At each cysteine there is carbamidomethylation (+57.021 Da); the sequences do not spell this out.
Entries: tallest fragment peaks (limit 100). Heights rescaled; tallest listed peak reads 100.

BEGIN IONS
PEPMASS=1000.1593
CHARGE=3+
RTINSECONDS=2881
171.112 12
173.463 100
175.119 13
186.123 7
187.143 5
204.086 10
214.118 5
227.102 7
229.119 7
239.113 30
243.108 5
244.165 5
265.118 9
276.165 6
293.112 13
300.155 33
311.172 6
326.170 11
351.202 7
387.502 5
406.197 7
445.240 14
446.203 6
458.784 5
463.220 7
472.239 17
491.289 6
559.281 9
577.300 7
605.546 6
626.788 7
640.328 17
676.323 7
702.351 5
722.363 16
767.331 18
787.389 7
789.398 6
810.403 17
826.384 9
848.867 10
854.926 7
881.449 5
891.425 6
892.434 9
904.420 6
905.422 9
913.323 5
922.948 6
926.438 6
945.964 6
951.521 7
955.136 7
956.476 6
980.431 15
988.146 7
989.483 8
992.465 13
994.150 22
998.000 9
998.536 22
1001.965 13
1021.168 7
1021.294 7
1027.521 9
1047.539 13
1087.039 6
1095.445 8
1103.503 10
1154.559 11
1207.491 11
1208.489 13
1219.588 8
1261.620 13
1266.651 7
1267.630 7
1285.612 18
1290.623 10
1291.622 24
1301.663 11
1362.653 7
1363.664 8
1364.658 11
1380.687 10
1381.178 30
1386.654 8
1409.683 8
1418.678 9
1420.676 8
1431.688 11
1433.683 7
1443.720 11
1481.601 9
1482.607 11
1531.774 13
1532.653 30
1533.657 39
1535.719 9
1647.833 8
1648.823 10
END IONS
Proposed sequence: HTCGGSLITTSHVLTAAHCINTNLTYR
Match probability: 0.90
Could also be: nothing close
Modified residues: only the fixed ones
Monoisotopic mass: 2997.4549 Da
Error: +0.4 ppm
Intensity explained: 21%
Cleavages seen: 10 of 26
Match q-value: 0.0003
Observed mass: 2997.456 Da
Annotation:
y1+: 175.119
y7+: 881.449
y9+: 1154.559
y10+: 1291.622
y11+: 1362.653
y12+: 1433.683
y14+: 1647.833
y19++: 1087.039
y25++: 1380.687
b2+: 239.113
b8+: 826.384
b12++: 626.788
b13++: 676.323
b18++: 922.948
y18-H2O++: 1027.521
precursor-H2O+++: 994.150
y11+ isotope: 1363.664
y11+ 2nd isotope: 1364.658
y25++ isotope: 1381.178
y14+ isotope: 1648.823

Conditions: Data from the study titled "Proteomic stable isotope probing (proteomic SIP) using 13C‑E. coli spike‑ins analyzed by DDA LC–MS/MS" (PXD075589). Sample conditions: organism: mouse gut microbiome with Escherichia coli spike-in; material: feces peptides spiked with E. coli peptides; treatment: 13C-labeled E. coli peptide spike-in; dose: 2 atom% 13C. Digestion protease: trypsin. Instrument = Orbitrap Fusion; fragmentation = HCD.